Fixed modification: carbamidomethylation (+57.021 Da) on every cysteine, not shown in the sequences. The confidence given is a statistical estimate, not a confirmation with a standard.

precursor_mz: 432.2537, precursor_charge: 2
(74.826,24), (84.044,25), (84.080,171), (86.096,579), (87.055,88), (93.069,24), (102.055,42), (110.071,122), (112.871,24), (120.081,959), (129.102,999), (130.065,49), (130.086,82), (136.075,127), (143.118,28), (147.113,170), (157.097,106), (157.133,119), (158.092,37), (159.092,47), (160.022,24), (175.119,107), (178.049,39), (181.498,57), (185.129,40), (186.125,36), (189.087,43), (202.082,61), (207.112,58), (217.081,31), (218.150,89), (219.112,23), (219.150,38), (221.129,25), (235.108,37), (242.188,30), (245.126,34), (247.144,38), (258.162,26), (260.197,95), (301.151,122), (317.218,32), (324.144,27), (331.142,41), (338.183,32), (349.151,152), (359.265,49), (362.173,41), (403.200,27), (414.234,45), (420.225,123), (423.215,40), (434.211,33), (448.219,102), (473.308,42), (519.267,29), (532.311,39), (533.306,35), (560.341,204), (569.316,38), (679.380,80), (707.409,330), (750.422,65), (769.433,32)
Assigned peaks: 84.080 K-NH3 immonium | 86.096 L/I immonium | 87.055 N immonium | 120.081 F immonium | 129.102 a2 | 130.086 y1-NH3 | 147.113 y1 | 157.097 b2 | 202.082 internal-SN | 207.112 internal-FS-CO | 219.150 internal-VF-CO | 235.108 internal-FS | 242.188 y2-H2O | 247.144 internal-VF | 260.197 y2 | 301.151 internal-SNV | 331.142 internal-FSN-H2O | 349.151 internal-FSN | 359.265 y3 | 414.234 internal-SNVL | 448.219 internal-VFSN | 473.308 y4 | 560.341 y5 | 707.409 y6
Best candidate: GVFSNVLK (confidence 0.99)
Mods: none
Chemical formula: C40H66N10O11
Mass error: +1.8 ppm
Measured neutral mass: 862.493 Da

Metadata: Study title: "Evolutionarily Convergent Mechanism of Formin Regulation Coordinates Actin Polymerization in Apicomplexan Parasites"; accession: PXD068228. Sample organism: Toxoplasma gondii ME49. Sample conditions: strain: ME49; extract: in-gel tryptic digest. Protease used: trypsin. Instrument used: Orbitrap Eclipse.